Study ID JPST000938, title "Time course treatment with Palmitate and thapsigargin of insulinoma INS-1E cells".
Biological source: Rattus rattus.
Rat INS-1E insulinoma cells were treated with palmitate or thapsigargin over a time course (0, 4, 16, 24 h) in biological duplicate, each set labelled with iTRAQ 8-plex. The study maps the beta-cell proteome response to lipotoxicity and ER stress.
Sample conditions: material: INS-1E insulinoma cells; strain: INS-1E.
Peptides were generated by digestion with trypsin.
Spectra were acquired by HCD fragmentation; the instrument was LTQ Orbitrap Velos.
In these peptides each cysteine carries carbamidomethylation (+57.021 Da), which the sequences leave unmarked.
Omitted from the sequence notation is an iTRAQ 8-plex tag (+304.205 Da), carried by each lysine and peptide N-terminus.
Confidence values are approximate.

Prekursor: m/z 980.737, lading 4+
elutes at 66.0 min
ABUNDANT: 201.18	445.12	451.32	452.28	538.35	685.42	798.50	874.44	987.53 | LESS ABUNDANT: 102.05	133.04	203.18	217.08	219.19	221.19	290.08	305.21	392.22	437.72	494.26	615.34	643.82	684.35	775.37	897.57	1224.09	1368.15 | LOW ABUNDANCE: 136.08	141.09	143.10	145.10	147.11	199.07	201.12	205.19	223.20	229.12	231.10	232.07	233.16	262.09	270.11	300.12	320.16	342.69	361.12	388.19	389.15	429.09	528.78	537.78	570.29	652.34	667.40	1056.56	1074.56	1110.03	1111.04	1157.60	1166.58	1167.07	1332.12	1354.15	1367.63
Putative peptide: FYCVLSTEASEEDLNRLDSEACEVLFSK (confidence 0.99)
Formula: C156[13C]14H267N41[15N]2O58S2; Monoisotopic mass: 3918.9117 Da; Explained intensity: 67%; Precursor neutral mass: 3918.919 Da
Interpreted peaks: 102.05 [immonium E] | 133.04 [immonium C(cam)] | 136.08 [immonium Y] | 199.07 [internal SE-H2O] | 201.12 [internal LS] | 217.08 [internal SE] | 229.12 [internal DL] | 231.10 [internal TE] | 232.07 [internal AC] | 262.09 [internal CE-CO] | 290.08 [internal CE] | 305.21 [whole tag] | 361.12 [internal EAC] | 389.15 [internal CEV] | 451.32 [y1] | 452.28 [b1] | 538.35 [y2] | 615.34 [b2] | 667.40 [y3-H2O] | 685.42 [y3] | 775.37 [b3] | 798.50 [y4] | 874.44 [b4] | 897.57 [y5] | 987.53 [b5] | 1056.56 [b6-H2O] | 1074.56 [b6] | 1110.03 [b16++] | 1157.60 [b7-H2O] | 1166.58 [b17++] | 1224.09 [b18++] | 1332.12 [b20++] | 1367.63 [b21++] | 1368.15 [b21++ isotope]